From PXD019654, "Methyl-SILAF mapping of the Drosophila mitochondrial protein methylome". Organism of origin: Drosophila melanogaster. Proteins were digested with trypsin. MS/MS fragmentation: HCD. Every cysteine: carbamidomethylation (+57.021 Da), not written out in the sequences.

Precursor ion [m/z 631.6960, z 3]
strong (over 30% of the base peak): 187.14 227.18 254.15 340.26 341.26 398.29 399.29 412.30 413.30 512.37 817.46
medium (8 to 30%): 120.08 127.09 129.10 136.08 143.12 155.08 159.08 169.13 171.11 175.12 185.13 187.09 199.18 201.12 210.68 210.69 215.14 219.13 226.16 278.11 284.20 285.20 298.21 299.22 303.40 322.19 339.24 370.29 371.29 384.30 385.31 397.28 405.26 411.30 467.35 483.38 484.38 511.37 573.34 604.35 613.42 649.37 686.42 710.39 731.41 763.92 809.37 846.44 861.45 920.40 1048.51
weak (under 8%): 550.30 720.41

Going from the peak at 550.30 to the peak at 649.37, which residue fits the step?
The match is valine (V): gap 99.07, residue mass 99.07.

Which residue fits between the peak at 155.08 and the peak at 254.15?
The gap equals 99.07 and corresponds to valine (V), which has a residue mass of 99.07.

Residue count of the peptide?
17 residues in total.

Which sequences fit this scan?
1) GPVLPIKNEQPAVVEFR	0.99

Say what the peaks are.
{"120.08": "immonium F", "127.09": "a2", "155.08": "b2", "175.12": "y1", "226.16": "a3", "254.15": "b3", "322.19": "y2", "550.30": "y4", "649.37": "y5", "720.41": "y6", "763.92": "y13++", "817.46": "y7"}

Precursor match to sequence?
The theoretical m/z is 631.6913, which gives an error of +7.5 ppm.